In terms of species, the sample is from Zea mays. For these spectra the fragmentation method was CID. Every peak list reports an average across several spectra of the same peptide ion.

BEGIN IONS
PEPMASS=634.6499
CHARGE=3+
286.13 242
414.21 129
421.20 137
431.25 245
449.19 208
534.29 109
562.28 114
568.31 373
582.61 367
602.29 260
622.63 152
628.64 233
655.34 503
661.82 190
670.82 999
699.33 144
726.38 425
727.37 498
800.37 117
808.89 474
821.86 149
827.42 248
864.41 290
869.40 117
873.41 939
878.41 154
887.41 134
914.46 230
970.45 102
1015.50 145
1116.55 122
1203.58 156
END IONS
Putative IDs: {"GVEYIHSTTSTASHGNIK": "firm"}
Mods: none | Theoretical neutral mass: 1900.9279 Da | Matched intensity: 97% | Bonds covered: 15 of 17
Peaks accounted for:
ion	m/z
b3	286.13
y8++	414.21
a4	421.20
y4	431.25
b4	449.19
a5	534.29
b5	562.28
y5	568.31
y16+++	582.61
y12++	602.29
precursor-H2O+++	628.64
y6	655.34
y13-H2O++	661.82
y13++	670.82
b6	699.33
y7	726.38
y14++	727.37
y15++	808.89
b16++	821.86
y8	827.42
y16-H2O++	864.41
b8-H2O	869.40
y16++	873.41
b17++	878.41
b8	887.41
y9	914.46
b9-H2O	970.45
y10	1015.50
y11	1116.55
y12	1203.58